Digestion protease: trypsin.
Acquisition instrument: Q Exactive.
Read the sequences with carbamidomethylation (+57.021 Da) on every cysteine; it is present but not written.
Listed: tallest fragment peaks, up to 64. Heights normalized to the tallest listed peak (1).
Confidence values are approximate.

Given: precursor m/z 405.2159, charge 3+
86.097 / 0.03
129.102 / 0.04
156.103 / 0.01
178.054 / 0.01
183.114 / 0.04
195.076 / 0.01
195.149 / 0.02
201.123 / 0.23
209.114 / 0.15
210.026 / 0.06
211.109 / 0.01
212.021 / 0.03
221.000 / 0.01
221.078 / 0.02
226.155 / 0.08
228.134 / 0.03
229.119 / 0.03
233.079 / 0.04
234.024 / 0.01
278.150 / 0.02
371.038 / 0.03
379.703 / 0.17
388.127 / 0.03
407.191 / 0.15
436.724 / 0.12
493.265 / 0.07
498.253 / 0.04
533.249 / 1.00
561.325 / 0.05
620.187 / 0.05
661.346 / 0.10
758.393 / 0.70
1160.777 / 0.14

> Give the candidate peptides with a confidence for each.
DIINPKPCTR [0.99]

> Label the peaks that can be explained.
L/I immonium (86.097) | a2 (201.123) | b2-H2O (211.109) | internal-PK (226.155) | internal-IN (228.134) | b2 (229.119) | y6++ (379.703) | y7++ (436.724) | y8++ (493.265) | y4 (533.249) | y5 (661.346) | y6 (758.393)